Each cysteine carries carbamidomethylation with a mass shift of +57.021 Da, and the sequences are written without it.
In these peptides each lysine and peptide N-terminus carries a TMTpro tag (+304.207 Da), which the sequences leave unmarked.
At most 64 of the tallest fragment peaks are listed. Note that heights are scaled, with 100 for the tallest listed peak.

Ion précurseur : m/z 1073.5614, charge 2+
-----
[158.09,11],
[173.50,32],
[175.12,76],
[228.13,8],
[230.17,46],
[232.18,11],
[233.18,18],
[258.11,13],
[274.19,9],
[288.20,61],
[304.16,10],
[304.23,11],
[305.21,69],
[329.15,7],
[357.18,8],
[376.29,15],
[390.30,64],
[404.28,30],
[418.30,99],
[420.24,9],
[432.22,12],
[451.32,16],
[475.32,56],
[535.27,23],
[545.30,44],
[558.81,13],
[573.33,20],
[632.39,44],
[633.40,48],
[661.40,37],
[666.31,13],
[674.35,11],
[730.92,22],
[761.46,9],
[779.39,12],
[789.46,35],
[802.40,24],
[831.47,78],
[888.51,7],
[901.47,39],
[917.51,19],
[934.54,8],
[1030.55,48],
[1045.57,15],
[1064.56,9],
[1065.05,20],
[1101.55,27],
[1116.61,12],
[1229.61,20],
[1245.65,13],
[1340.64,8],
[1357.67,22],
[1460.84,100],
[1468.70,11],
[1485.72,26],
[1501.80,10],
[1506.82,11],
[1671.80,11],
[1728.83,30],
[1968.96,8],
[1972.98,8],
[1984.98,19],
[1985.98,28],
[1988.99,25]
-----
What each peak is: y1 +R 175.12 | y2 +E 304.16 | y3 +Q 432.22 | y4 +L 545.30 | y5 +E 674.35 | y6 +Q 802.40 | y7 +V 901.47 | y9 +AE 1101.55 | y10 +Q 1229.61 | y11 +Q 1357.67 | y12 +Q 1485.72 | y13 +W 1671.80 | y14 +G 1728.83 | b1 +L 418.30 | b2 +G 475.32 | b3 +W 661.40 | b4 +Q 789.46 | b5 +Q 917.51 | b6 +Q 1045.57 | b7 +A 1116.61 | b8 +E 1245.65 | y1-17 158.09 | y11-17 1340.64 | y12-17 1468.70 | a1 390.30 | a3 633.40 | a4 761.46 | parent-18^2 1064.56 | parent-17^2 1065.05 | int. VQ 228.13 | int. QE 258.11 | int. QAE 329.15 | int. EVQ 357.18 | tag ion 305.21
Candidate peptides:
* LGWQQQAEVQELQER	99%
PTMs: only the fixed ones
Chemical formula: C87[13C]7H149N25[15N]2O30
Error: -2.6 ppm
Share of listed intensity explained: 55%
Cleavages seen: 14 of 14
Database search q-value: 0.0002
Protein: RCG42525 (Mtus2, A6K190)
Protein's organism: Rattus norvegicus
Precursor neutral mass: 2145.108 Da

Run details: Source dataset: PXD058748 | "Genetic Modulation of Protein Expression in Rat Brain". The sample is from Rattus norvegicus. Recorded for this sample: material: whole brain. The enzyme used for digestion was trypsin. Fragmentation was carried out by HCD, with Orbitrap Fusion as the instrument.